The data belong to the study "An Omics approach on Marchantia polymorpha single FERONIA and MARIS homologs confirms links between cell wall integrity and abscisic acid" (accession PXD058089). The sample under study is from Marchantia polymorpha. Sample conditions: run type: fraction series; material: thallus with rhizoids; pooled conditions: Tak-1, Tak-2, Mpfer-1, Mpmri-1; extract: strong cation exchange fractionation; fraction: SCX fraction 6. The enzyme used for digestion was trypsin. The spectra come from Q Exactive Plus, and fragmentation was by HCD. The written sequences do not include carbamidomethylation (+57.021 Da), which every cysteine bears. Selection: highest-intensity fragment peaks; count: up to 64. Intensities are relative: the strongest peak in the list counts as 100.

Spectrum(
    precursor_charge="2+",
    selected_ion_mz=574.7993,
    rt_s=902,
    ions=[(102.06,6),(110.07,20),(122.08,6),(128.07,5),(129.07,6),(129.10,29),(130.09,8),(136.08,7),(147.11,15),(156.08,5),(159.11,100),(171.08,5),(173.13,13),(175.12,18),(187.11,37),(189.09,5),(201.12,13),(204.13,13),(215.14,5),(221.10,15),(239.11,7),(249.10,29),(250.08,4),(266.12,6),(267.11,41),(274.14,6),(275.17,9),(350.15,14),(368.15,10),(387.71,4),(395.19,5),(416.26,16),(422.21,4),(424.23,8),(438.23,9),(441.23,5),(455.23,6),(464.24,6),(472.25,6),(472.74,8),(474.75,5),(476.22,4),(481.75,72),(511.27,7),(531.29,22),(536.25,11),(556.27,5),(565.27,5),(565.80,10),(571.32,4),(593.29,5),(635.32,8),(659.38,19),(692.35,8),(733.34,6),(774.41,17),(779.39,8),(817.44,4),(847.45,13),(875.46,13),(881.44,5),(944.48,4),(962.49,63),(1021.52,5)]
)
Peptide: SVSTDKDLQR
Estimated confidence: almost certain
Modified residues: none | Theoretical neutral mass: 1147.5833 Da | Intensity explained: 50% | Backbone bonds with an ion: 7 of 9 | Precursor neutral mass: 1147.584 Da
Peaks accounted for:
mz,ion
175.12,y_1
416.26,y_3
531.29,y_4
659.38,y_5
774.41,y_6
387.71,y_6++
875.46,y_7
438.23,y_7++
962.49,y_8
481.75,y_8++
187.11,b_2
274.14,b_3
733.34,b_7
944.48,y_8-H2O
472.74,y_8-H2O++
159.11,a_2
171.08,internal ST-H2O
189.09,internal ST